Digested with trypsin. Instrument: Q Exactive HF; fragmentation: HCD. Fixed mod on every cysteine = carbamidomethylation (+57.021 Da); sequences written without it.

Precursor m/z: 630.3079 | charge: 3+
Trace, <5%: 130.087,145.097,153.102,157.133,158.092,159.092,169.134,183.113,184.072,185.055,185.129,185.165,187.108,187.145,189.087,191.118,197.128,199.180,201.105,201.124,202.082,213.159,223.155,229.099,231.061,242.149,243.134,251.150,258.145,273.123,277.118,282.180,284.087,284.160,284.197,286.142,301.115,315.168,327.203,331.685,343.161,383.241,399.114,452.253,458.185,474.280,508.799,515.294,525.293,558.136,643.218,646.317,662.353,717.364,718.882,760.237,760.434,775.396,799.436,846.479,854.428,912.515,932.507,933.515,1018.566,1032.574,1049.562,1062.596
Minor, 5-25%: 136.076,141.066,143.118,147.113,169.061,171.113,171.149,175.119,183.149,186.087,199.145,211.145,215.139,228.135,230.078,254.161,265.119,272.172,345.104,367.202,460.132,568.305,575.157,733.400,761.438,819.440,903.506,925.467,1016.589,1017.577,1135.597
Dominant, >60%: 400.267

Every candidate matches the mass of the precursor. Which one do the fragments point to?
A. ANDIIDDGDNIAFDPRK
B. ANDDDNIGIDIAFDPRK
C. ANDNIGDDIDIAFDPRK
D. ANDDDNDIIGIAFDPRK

Option: D; peptide: ANDDDNDIIGIAFDPRK.

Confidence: 0.99
Labelled peaks: y1 147.113; y3 400.267; y4 515.294; y5 2+ 331.685; y6 733.400; y6 2+ 367.202; y7 846.479; y8 903.506; y8 2+ 452.253; y9 1016.589; y9 2+ 508.799; b2 186.087; b3 301.115; b7 760.237; y1-NH3 130.087; y3-NH3 383.241; b2-NH3 169.061; b3-NH3 284.087; b4-NH3 399.114; a2 158.092; a3 273.123; int. GIA 242.149; int. IIG 284.197; int. NDI 343.161; int. NDD 345.104; int. DNDI 458.185; int. NDDD 460.132